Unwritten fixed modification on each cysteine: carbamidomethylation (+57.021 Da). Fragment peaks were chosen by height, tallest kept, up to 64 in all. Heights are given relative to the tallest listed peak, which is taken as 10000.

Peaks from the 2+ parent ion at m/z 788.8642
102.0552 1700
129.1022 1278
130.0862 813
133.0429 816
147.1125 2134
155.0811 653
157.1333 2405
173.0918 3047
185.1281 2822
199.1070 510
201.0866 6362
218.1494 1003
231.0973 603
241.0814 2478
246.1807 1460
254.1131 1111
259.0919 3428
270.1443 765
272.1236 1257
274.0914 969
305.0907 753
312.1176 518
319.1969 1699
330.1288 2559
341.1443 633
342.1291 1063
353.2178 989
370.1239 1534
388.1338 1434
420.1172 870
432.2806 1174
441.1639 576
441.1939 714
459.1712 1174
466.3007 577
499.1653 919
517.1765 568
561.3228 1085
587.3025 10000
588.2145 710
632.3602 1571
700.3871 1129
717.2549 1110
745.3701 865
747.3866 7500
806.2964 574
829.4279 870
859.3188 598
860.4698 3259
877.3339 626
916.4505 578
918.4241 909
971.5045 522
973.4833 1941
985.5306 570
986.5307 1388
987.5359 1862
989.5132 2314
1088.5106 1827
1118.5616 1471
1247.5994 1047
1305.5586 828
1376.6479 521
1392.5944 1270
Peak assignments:
| m/z | ion |
|---|---|
| 102.0552 | immonium E |
| 129.1022 | y1-H2O |
| 130.0862 | y1-NH3 |
| 147.1125 | y1 |
| 173.0918 | a2 |
| 201.0866 | b2 |
| 218.1494 | y2 |
| 231.0973 | internal EE-CO |
| 241.0814 | internal EE-H2O |
| 259.0919 | internal EE |
| 312.1176 | b3-H2O |
| 319.1969 | y3 |
| 330.1288 | b3 |
| 370.1239 | internal EEE-H2O |
| 388.1338 | internal EEE |
| 432.2806 | y4 |
| 441.1639 | b4-H2O |
| 459.1712 | b4 |
| 517.1765 | internal EEEE |
| 561.3228 | y5 |
| 588.2145 | b5 |
| 632.3602 | y6 |
| 717.2549 | b6 |
| 747.3866 | y7 |
| 860.4698 | y8 |
| 971.5045 | y9-H2O |
| 989.5132 | y9 |
| 1118.5616 | y10 |
| 1247.5994 | y11 |
| 1376.6479 | y12 |
Shortlist: {"AEEEEEIN[Deamidated]AELTAK": "confident, 99%"}
Modifications: deamidation on N8 | Calculated mass: 1575.7152 Da | Mass error: -0.8 ppm | Share of listed intensity explained: 55% | Bonds covered: 12 of 13 | Protein match: Myosin-8 (MYH8, P13535) | Residues the ladder does not order: A1-E2
Apparently also in the isolation window: LASGCDGSEIPDEVK (2+, m/z 788.86): b2 185.1281, y2 246.1807, y5 587.3025, y6 700.3871, y7 829.4279, b9 877.3339, y9 973.4833, y10 1088.5106, y12 1305.5586, y13 1392.5944

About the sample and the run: Sample source (organism): Homo sapiens. Conditions of this sample: method: strong cation exchange fractionation; extract: strong cation exchange peptide fraction; fraction: SCX fraction 2. The digestion used trypsin. For these spectra the fragmentation method was HCD.